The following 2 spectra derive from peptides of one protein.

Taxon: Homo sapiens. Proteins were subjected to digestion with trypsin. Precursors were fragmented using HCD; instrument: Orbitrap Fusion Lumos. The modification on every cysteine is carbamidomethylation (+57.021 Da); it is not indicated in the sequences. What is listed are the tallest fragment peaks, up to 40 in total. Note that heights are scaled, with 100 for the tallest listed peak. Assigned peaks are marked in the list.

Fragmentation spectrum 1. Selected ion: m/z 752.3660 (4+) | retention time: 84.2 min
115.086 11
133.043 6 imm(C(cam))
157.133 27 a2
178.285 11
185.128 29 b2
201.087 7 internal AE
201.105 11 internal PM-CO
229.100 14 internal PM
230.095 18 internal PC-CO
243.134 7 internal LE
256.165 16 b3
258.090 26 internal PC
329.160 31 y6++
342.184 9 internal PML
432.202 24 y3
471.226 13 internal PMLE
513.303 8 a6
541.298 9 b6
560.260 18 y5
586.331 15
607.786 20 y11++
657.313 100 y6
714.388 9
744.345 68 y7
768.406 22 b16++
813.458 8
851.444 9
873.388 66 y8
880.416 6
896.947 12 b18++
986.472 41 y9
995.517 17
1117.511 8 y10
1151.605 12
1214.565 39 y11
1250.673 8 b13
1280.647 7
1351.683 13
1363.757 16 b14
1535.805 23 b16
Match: ALAEGVSASLHTLLGDPCPMLESPGAPCR, 99%

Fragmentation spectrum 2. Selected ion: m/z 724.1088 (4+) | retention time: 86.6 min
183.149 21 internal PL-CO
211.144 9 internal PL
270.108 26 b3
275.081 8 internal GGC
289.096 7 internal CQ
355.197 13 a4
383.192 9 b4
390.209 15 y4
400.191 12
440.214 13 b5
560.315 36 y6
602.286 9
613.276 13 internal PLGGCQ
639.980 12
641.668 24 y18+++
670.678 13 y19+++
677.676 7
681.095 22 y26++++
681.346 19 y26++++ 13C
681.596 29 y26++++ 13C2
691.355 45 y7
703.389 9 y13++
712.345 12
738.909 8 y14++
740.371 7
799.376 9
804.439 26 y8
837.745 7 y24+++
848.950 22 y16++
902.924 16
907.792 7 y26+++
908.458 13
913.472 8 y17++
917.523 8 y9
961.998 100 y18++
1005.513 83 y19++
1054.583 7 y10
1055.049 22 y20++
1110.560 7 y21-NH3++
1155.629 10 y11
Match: GDPLGGCQVSPEGYAHLTHLLMGLASGR, 99%

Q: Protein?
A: Protein deacetylase HDAC6 (HDAC6, Q9UBN7).

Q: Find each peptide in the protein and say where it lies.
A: ALAEGVSASLHTLLGDPCPMLESPGAPCR (390-418), GDPLGGCQVSPEGYAHLTHLLMGLASGR (746-773).

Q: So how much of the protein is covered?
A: The protein has 1215 residues and they cover 57 of them (5%).